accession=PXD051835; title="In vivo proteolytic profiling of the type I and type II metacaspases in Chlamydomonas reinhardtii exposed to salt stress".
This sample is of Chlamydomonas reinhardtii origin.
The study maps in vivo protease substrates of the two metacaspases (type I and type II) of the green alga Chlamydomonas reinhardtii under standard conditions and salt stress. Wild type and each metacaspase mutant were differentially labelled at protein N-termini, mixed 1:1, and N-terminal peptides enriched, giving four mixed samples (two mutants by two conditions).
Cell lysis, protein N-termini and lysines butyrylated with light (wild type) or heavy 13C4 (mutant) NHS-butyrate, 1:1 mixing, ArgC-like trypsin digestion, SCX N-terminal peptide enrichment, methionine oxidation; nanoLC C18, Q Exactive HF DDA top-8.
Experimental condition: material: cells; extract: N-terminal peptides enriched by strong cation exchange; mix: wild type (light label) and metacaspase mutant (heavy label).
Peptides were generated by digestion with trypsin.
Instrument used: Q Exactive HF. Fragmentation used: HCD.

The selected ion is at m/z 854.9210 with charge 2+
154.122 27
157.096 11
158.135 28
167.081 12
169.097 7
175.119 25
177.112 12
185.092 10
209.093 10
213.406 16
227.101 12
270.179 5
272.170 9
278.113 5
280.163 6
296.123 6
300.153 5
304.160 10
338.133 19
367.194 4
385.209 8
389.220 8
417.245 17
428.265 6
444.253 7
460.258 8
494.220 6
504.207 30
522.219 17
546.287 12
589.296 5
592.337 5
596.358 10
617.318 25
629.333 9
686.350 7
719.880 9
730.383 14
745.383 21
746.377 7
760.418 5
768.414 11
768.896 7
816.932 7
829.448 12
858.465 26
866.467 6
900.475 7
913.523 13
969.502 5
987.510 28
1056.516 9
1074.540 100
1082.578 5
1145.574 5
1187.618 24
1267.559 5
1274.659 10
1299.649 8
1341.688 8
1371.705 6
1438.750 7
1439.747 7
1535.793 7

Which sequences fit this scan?
(pyro)-QPEPSLSELQAEIER
Conf.: 99%

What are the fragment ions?
175.119 -> y1, 304.160 -> y2, 417.245 -> y3, 546.287 -> y4, 617.318 -> y5, 745.383 -> y6, 858.465 -> y7, 987.510 -> y8, 1074.540 -> y9, 1187.618 -> y10, 1274.659 -> y11, 1371.705 -> y12, 686.350 -> y12^2+, 209.093 -> b2, 338.133 -> b3, 522.219 -> b5, 969.502 -> y8-18, 1056.516 -> y9-18, 504.207 -> b5-18, 494.220 -> a5, 157.096 -> int PS-28, 167.081 -> int PS-18, 185.092 -> int PS, 227.101 -> int PE, 385.209 -> int PSLS